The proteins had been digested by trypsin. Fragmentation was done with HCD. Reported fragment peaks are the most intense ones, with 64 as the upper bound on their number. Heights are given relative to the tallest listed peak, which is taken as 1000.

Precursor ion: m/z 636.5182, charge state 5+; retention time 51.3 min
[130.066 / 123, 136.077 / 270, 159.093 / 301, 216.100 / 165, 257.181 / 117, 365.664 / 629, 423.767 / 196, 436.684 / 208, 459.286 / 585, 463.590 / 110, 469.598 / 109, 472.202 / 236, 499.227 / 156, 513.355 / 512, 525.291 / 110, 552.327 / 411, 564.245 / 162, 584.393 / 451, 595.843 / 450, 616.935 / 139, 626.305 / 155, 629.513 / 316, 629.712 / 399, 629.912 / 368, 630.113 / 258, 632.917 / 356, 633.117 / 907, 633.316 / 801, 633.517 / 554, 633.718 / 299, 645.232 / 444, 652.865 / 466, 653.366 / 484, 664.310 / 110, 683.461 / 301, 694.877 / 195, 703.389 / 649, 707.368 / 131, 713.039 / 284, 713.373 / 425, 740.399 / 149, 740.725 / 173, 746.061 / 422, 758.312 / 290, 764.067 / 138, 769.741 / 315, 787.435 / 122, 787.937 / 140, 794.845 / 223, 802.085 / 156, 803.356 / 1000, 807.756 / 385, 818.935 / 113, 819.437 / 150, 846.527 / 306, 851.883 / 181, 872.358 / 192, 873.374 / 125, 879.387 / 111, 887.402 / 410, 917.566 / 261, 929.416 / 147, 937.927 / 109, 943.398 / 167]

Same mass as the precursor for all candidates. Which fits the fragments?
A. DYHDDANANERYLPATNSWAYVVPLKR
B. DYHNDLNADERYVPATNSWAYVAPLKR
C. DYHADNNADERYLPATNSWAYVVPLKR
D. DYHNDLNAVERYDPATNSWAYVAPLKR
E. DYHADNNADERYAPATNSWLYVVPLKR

D - DYHNDLNAVERYDPATNSWAYVAPLKR. Matched b and y ions by option: 3 for A, 27 for B, 3 for C, 29 for D and 2 for E.

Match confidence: 0.99
Peak annotations: 513.355 -> y4 | 257.181 -> y4++ | 584.393 -> y5 | 683.461 -> y6 | 846.527 -> y7 | 423.767 -> y7++ | 917.566 -> y8 | 459.286 -> y8++ | 552.327 -> y9++ | 595.843 -> y10++ | 652.865 -> y11++ | 703.389 -> y12++ | 787.435 -> y14++ | 525.291 -> y14+++ | 713.039 -> y18+++ | 746.061 -> y19+++ | 769.741 -> y20+++ | 807.756 -> y21+++ | 645.232 -> b5 | 758.312 -> b6 | 872.358 -> b7 | 436.684 -> b7++ | 943.398 -> b8 | 472.202 -> b8++ | 664.310 -> b11++ | 803.356 -> b13++ | 851.883 -> b14++ | 887.402 -> b15++ | 937.927 -> b16++ | 694.877 -> y12-NH3++ | 794.845 -> b13-NH3++ | 929.416 -> b16-NH3++ | 632.917 -> parent-H2O^5 | 633.117 -> parent-NH3^5 | 216.100 -> int(TN) | 564.245 -> int(ERYD) | 136.077 -> immonium Y | 159.093 -> immonium W | 633.316 -> parent-NH3^5 M+1 | 633.517 -> parent-NH3^5 M+2 | 633.718 -> parent-NH3^5 M+3 | 653.366 -> y11++ M+1 | 713.373 -> y18+++ M+1 | 787.937 -> y14++ M+1